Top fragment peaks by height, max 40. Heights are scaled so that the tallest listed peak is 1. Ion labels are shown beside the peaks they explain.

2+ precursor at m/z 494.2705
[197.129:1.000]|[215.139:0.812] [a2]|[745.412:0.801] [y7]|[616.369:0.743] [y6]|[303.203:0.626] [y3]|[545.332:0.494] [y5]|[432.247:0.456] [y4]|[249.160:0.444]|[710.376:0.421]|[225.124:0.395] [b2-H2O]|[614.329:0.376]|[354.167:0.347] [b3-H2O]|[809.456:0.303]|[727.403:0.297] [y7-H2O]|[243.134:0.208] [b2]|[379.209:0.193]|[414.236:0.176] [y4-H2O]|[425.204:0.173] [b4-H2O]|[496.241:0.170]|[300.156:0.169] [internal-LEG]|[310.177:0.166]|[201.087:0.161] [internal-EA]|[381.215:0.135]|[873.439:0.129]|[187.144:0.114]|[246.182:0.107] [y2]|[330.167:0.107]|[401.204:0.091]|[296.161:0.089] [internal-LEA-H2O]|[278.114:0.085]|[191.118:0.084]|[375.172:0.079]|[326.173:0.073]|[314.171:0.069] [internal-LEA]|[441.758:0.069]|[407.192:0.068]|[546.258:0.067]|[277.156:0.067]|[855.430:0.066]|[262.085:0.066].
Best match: ELEALEGVK
Reliability: firm, 99%
Also possible: none close
Modifications: none | Calculated monoisotopic mass: 986.5284 Da | Precursor mass error: -2.0 ppm | Bonds covered: 6 of 8 | Protein: Light-independent protochlorophyllide reductase subunit N (bchN, Q9F716) | Protein's organism: Chlorobaculum tepidum | Observed mass: 986.526 Da | Order taken from the database: E1-L2, V8-K9
Apparently also in the isolation window: LYTIDAYK (2+), giving b2 277.156, y2 310.177, y3 381.215, y4 496.241, y6 710.376, y7 873.439

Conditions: Origin (species): Chlorobaculum tepidum TLS. Sample details: material: whole cell lysate; time: 40 hours post incubation. Proteolytic enzyme: trypsin. Frag. method: HCD.